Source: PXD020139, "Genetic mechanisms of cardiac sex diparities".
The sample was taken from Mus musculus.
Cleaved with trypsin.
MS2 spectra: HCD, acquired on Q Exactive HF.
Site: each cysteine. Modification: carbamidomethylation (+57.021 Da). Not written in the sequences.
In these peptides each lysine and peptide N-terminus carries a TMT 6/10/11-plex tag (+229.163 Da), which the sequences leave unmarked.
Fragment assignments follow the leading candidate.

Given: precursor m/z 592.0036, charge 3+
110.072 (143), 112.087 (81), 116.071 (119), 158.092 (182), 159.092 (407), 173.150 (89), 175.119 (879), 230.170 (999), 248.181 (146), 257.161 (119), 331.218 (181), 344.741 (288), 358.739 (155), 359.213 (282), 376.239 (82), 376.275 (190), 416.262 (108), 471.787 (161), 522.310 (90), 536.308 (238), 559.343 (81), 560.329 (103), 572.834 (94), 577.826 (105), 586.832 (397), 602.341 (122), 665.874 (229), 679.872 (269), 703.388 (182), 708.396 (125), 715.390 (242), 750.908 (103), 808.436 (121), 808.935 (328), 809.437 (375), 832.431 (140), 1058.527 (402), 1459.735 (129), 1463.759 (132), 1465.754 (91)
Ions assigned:
175.12  y1
416.26  y4
602.34  y5
703.39  y6
832.43  y7
1058.53  y9
708.40  y10++
359.21  b1
358.74  b2++
471.79  b4++
536.31  b5++
586.83  b6++
679.87  b7++
715.39  b8++
750.91  b9++
158.09  y1-NH3
257.16  y2-NH3
577.83  b6-H2O++
331.22  a1
112.09  immonium R-NH3
159.09  immonium W
230.17  tag ion
Suggested sequence: EKPEETWAAVR (prob. 99%)
Formula: C74[13C]8H130N18[15N]2O23; Bonds covered: 9 of 10; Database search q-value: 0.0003; Organism: Mus musculus; Order not shown by the fragments: P3-E4